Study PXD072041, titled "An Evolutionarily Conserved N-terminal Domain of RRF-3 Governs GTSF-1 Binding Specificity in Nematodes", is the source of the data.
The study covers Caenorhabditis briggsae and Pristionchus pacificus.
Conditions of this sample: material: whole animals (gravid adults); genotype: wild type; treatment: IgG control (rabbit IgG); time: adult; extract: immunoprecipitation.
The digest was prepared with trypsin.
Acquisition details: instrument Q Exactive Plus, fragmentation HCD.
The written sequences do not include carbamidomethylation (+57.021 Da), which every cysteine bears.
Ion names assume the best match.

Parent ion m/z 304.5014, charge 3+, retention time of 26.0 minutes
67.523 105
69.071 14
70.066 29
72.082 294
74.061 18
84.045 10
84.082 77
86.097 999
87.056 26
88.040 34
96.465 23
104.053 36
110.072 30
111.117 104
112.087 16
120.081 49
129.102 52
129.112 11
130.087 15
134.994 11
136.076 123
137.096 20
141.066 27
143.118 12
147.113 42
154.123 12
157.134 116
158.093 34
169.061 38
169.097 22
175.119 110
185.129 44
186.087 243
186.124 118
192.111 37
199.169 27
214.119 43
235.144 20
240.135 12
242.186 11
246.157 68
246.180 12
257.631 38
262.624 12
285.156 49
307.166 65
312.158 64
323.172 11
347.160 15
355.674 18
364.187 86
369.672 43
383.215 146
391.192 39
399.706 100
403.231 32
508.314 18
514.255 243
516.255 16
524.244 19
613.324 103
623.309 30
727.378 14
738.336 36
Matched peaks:
175.119: y1
246.157: y2
383.215: y3
192.111: y3^2+
514.255: y4
257.631: y4^2+
613.324: y5
307.166: y5^2+
364.187: y6^2+
399.706: y7^2+
185.129: b2
158.093: y1-NH3
355.674: y6-NH3^2+
391.192: y7-NH3^2+
157.134: a2
186.087: int AN
186.124: int NV-CO
214.119: int NV
285.156: int ANV
72.082: Imm-V
86.097: Imm-L/I
87.056: Imm-N
104.053: Imm-M
110.072: Imm-H
112.087: Imm-R-NH3
129.112: Imm-R
What it could be:
1) LANVMHAR [99%]
PTMs: none
Molecular formula: C38H66N14O10S
Monoisotopic mass: 910.4807 Da
Precursor error: +1.8 ppm
Cleavages seen: 7 of 7
Precursor neutral mass: 910.482 Da
Residues whose order the peaks leave open: none